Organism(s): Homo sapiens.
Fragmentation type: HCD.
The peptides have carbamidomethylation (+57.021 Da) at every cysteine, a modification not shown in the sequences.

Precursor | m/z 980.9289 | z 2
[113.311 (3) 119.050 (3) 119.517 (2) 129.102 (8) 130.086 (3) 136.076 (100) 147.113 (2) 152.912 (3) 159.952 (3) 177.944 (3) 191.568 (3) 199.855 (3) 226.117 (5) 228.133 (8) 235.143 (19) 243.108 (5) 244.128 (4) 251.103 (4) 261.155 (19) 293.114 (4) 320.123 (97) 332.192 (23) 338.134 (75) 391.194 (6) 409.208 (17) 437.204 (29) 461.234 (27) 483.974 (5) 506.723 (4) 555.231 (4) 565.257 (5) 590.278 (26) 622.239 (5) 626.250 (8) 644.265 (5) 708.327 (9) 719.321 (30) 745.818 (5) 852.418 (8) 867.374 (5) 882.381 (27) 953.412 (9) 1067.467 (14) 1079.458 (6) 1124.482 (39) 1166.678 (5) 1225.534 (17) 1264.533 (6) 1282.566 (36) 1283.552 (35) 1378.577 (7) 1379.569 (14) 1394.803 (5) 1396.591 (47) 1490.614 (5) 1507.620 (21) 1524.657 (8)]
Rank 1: SSYVQNGTGNAYEEEANK
P(correct): 0.99
Runners-up: n/a
Monoisotopic mass: 1959.8446 Da
Matched intensity: 82%
Backbone bonds with an ion: 15 of 17
Measured neutral mass: 1959.843 Da
Order not shown by the fragments: S1-Y3
Peak identities:
y(1) 147.113
y(2) 261.155
y(3) 332.192
y(4) 461.234
y(5) 590.278
y(6) 719.321
y(7) 882.381
y(8) 953.412
y(9) 1067.467
y(10) 1124.482
y(11) 1225.534
y(12) 1282.566
y(13) 1396.591
y(14) 1524.657
b(3) 338.134
b(4) 437.204
b(5) 565.257
y(1)-H2O 129.102
y(1)-NH3 130.086
y(2)-NH3 244.128
y(12)-H2O 1264.533
y(13)-H2O 1378.577
y(13)-NH3 1379.569
y(14)-NH3 1507.620
b(3)-H2O 320.123
a(4) 409.208
internal-VQ 228.133
internal-QN 243.108
internal-SY 251.103
internal-YE 293.114
internal-YVQ 391.194
imm Y 136.076